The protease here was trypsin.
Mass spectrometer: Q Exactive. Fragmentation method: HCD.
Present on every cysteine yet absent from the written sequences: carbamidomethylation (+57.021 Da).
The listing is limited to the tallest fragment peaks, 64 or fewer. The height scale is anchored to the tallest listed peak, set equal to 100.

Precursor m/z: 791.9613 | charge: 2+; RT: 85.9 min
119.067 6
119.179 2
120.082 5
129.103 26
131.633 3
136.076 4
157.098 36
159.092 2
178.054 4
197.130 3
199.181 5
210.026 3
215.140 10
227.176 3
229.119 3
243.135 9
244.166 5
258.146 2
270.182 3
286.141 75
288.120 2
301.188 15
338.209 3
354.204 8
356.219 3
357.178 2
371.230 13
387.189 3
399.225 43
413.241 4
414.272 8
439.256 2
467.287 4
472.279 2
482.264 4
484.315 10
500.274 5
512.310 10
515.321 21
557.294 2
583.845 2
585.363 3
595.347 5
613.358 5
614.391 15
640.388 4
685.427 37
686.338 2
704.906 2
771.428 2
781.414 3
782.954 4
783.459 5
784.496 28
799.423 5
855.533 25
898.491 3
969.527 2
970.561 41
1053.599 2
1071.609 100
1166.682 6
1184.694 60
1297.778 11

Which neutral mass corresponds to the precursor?
Take the m/z, subtract 1.00728, multiply what remains by 2, and you get 1581.908 Da.

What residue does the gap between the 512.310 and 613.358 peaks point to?
A residue mass of 101.048, that of threonine (T), matches the observed gap of 101.048.

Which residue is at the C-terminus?
Lysine [K].

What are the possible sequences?
GVEILTDAVAVTLGPK
Chance of being right: 99%

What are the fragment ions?
m/z 1071.609: y11
m/z 286.141: b3
m/z 1184.694: y12
m/z 399.225: b4
m/z 970.561: y10
m/z 685.427: y7
m/z 157.098: b2
m/z 784.496: y8
m/z 129.103: a2
m/z 855.533: y9
m/z 515.321: y5
m/z 301.188: y3
m/z 614.391: y6
m/z 371.230: a4
m/z 1297.778: y13
m/z 484.315: a5
m/z 512.310: b5
m/z 215.140: int LT
m/z 243.135: int EI
m/z 414.272: y4
m/z 1166.682: y12-H2O
m/z 799.423: b8
m/z 244.166: y2
m/z 595.347: b6-H2O
m/z 613.358: b6
m/z 783.459: precursor-H2O 2+ isotope
m/z 199.181: int IL-CO
m/z 640.388: y13-H2O 2+
m/z 782.954: precursor-H2O 2+
m/z 227.176: int IL
m/z 197.130: int LT-H2O
m/z 781.414: b8-H2O
m/z 898.491: b9
m/z 585.363: a6
m/z 387.189: int TDAV
m/z 338.209: int EIL-H2O
m/z 356.219: int EIL
m/z 229.119: int VE
m/z 270.182: int VAV
m/z 1053.599: y11-H2O
m/z 583.845: y12-H2O 2+
m/z 704.906: y14-H2O 2+
m/z 258.146: a3
m/z 357.178: int DAVA
m/z 288.120: int TDA
m/z 969.527: b10
m/z 771.428: a8

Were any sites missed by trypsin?
No.

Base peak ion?
The ion observed at m/z 1071.609 is y11. It represents the last 11 residues (TDAVAVTLGPK), charge 1+.

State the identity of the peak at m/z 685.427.
The peak at m/z 685.427 is the ion y7, which here means the last 7 residues (AVTLGPK), charge 1+.

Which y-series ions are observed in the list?
y2, y3, y4, y5, y6, y7, y8, y9, y10, y11, y12 and y13.